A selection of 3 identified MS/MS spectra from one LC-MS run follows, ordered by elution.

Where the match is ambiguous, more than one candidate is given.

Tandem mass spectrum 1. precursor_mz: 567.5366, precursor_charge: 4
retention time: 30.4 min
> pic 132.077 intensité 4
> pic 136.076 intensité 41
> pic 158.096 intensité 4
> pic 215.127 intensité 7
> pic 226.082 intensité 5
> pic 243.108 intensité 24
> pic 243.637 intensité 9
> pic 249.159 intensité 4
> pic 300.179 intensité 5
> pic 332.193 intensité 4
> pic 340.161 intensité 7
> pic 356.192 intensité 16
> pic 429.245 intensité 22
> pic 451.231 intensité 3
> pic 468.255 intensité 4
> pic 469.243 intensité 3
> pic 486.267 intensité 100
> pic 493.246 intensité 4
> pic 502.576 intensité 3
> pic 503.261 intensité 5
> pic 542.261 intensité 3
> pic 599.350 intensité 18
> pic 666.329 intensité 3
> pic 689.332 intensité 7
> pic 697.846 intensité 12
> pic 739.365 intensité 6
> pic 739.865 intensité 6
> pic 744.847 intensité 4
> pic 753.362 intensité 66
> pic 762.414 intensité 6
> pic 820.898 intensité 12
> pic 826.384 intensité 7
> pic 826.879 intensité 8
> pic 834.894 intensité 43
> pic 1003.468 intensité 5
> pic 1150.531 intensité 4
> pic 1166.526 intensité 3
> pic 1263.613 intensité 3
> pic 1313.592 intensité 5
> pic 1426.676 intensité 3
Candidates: {"NQIFYKPHEYGQYIGPGQK": "99%"}
Peak labels:
> pic 132.077 intensité 4 = none
> pic 136.076 intensité 41 = imm Y
> pic 158.096 intensité 4 = none
> pic 215.127 intensité 7 = y4^2
> pic 226.082 intensité 5 = b2-17
> pic 243.108 intensité 24 = b2
> pic 243.637 intensité 9 = y5^2
> pic 249.159 intensité 4 = none
> pic 300.179 intensité 5 = y6^2
> pic 332.193 intensité 4 = y3
> pic 340.161 intensité 7 = int GPGQ
> pic 356.192 intensité 16 = b3
> pic 429.245 intensité 22 = y4
> pic 451.231 intensité 3 = none
> pic 468.255 intensité 4 = none
> pic 469.243 intensité 3 = y5-17
> pic 486.267 intensité 100 = y5
> pic 493.246 intensité 4 = none
> pic 502.576 intensité 3 = b12^3
> pic 503.261 intensité 5 = b4
> pic 542.261 intensité 3 = none
> pic 599.350 intensité 18 = y6
> pic 666.329 intensité 3 = b5
> pic 689.332 intensité 7 = b11^2
> pic 697.846 intensité 12 = none
> pic 739.365 intensité 6 = none
> pic 739.865 intensité 6 = none
> pic 744.847 intensité 4 = b12-17^2
> pic 753.362 intensité 66 = b12^2
> pic 762.414 intensité 6 = y7
> pic 820.898 intensité 12 = none
> pic 826.384 intensité 7 = b13-17^2
> pic 826.879 intensité 8 = b13-17^2+i
> pic 834.894 intensité 43 = b13^2
> pic 1003.468 intensité 5 = none
> pic 1150.531 intensité 4 = none
> pic 1166.526 intensité 3 = none
> pic 1263.613 intensité 3 = none
> pic 1313.592 intensité 5 = none
> pic 1426.676 intensité 3 = none

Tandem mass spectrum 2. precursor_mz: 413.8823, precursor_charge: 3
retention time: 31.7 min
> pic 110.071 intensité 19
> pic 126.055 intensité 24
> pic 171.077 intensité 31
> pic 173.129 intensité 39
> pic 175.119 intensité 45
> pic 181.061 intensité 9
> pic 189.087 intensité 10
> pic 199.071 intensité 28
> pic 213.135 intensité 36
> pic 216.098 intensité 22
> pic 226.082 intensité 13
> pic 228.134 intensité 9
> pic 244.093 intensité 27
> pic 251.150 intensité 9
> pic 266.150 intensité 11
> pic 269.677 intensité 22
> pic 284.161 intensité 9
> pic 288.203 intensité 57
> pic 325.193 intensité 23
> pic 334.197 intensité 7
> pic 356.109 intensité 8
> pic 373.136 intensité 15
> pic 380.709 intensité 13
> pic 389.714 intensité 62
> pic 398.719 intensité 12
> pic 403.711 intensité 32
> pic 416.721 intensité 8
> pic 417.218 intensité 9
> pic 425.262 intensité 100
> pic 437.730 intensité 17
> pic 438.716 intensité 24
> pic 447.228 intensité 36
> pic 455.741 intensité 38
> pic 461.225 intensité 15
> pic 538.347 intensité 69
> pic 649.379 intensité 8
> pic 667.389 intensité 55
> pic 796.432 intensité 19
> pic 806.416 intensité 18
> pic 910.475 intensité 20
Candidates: {"ESINEELHIR": "99%"}
Peak labels:
> pic 110.071 intensité 19 = imm H
> pic 126.055 intensité 24 = none
> pic 171.077 intensité 31 = none
> pic 173.129 intensité 39 = none
> pic 175.119 intensité 45 = y1
> pic 181.061 intensité 9 = none
> pic 189.087 intensité 10 = a2
> pic 199.071 intensité 28 = b2-18
> pic 213.135 intensité 36 = y3^2
> pic 216.098 intensité 22 = int NE-28
> pic 226.082 intensité 13 = int NE-18
> pic 228.134 intensité 9 = int IN
> pic 244.093 intensité 27 = int NE
> pic 251.150 intensité 9 = int LH
> pic 266.150 intensité 11 = none
> pic 269.677 intensité 22 = y4^2
> pic 284.161 intensité 9 = none
> pic 288.203 intensité 57 = y2
> pic 325.193 intensité 23 = y5-18^2
> pic 334.197 intensité 7 = y5^2
> pic 356.109 intensité 8 = none
> pic 373.136 intensité 15 = int NEE
> pic 380.709 intensité 13 = none
> pic 389.714 intensité 62 = y6-18^2
> pic 398.719 intensité 12 = y6^2
> pic 403.711 intensité 32 = none
> pic 416.721 intensité 8 = none
> pic 417.218 intensité 9 = none
> pic 425.262 intensité 100 = y3
> pic 437.730 intensité 17 = none
> pic 438.716 intensité 24 = none
> pic 447.228 intensité 36 = y7-17^2
> pic 455.741 intensité 38 = y7^2
> pic 461.225 intensité 15 = none
> pic 538.347 intensité 69 = y4
> pic 649.379 intensité 8 = y5-18
> pic 667.389 intensité 55 = y5
> pic 796.432 intensité 19 = y6
> pic 806.416 intensité 18 = none
> pic 910.475 intensité 20 = y7

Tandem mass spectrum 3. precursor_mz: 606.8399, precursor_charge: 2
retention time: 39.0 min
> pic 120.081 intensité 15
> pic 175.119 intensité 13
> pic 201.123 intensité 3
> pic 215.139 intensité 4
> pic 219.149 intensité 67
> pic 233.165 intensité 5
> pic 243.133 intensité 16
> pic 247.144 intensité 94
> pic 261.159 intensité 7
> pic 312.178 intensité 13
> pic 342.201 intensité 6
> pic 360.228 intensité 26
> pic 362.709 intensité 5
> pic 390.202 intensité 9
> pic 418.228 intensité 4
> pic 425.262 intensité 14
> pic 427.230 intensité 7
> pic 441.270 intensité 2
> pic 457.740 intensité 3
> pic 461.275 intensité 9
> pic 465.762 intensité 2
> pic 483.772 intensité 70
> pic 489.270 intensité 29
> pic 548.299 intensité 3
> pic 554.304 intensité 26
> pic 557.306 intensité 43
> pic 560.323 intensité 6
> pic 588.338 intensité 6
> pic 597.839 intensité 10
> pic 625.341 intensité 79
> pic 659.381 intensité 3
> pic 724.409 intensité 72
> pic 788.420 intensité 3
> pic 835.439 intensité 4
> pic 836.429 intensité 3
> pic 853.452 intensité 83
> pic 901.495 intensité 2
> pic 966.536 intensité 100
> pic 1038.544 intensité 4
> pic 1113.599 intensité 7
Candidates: {"VFLEVAELHR": "99%"}
Peak labels:
> pic 120.081 intensité 15 = imm F
> pic 175.119 intensité 13 = y1
> pic 201.123 intensité 3 = none
> pic 215.139 intensité 4 = int LE-28
> pic 219.149 intensité 67 = a2
> pic 233.165 intensité 5 = int FL-28
> pic 243.133 intensité 16 = int LE
> pic 247.144 intensité 94 = b2
> pic 261.159 intensité 7 = int FL
> pic 312.178 intensité 13 = y2
> pic 342.201 intensité 6 = int LEV
> pic 360.228 intensité 26 = b3
> pic 362.709 intensité 5 = y6^2
> pic 390.202 intensité 9 = int FLE
> pic 418.228 intensité 4 = y7-18^2
> pic 425.262 intensité 14 = y3
> pic 427.230 intensité 7 = y7^2
> pic 441.270 intensité 2 = none
> pic 457.740 intensité 3 = none
> pic 461.275 intensité 9 = a4
> pic 465.762 intensité 2 = none
> pic 483.772 intensité 70 = y8^2
> pic 489.270 intensité 29 = b4
> pic 548.299 intensité 3 = y9-18^2
> pic 554.304 intensité 26 = y4
> pic 557.306 intensité 43 = y9^2
> pic 560.323 intensité 6 = none
> pic 588.338 intensité 6 = b5
> pic 597.839 intensité 10 = precursor-18^2
> pic 625.341 intensité 79 = y5
> pic 659.381 intensité 3 = b6
> pic 724.409 intensité 72 = y6
> pic 788.420 intensité 3 = b7
> pic 835.439 intensité 4 = y7-18
> pic 836.429 intensité 3 = y7-17
> pic 853.452 intensité 83 = y7
> pic 901.495 intensité 2 = b8
> pic 966.536 intensité 100 = y8
> pic 1038.544 intensité 4 = none
> pic 1113.599 intensité 7 = y9

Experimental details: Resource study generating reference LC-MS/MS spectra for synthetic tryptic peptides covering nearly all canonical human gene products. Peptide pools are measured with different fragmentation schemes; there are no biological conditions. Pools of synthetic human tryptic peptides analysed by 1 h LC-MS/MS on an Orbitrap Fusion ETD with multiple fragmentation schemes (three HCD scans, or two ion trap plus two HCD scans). Experimental condition: run type: standard. MS2 fragmentation method: HCD. The peptides are synthetic standards.